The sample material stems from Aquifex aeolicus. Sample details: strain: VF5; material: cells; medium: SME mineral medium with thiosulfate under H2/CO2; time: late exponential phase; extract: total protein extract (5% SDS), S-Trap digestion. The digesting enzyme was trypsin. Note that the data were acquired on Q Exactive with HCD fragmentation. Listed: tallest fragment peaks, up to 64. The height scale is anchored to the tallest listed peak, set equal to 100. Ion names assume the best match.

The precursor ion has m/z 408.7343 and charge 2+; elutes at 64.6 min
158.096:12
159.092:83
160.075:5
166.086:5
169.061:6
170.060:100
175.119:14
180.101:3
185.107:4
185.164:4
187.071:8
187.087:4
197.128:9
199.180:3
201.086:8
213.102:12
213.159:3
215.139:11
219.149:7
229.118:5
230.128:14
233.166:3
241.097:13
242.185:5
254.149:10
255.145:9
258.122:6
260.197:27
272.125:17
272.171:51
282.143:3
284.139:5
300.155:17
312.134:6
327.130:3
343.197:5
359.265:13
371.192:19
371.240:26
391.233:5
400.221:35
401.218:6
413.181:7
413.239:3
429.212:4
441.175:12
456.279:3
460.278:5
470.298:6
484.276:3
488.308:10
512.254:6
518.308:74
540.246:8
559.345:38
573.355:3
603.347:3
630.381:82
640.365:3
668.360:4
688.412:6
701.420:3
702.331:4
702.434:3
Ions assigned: immonium W (159.092), y6 (630.381), y5 (559.345), prec-NH3++ (400.221), y2 (260.197), internal AAEV (371.192), internal AAE (272.125), internal AEV (300.155), a2 (230.128), y3 (359.265), y4 (488.308), b2 (258.122), y4-H2O (470.298), y2-H2O (242.185), internal AEVL (413.239), internal AEV-H2O (282.143)
Possible identities:
* WAAEVLK [very strong, 99%]
Molecular formula: C39H61N9O10
Theoretical neutral mass: 815.4541 Da
Explained intensity: 42%
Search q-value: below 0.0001
From protein: DUF2795 domain-containing protein (aq_600, O66859)
Residues: 90-96
Species: Aquifex aeolicus
Measured neutral mass: 815.454 Da
Residues whose order the peaks leave open: L6-K7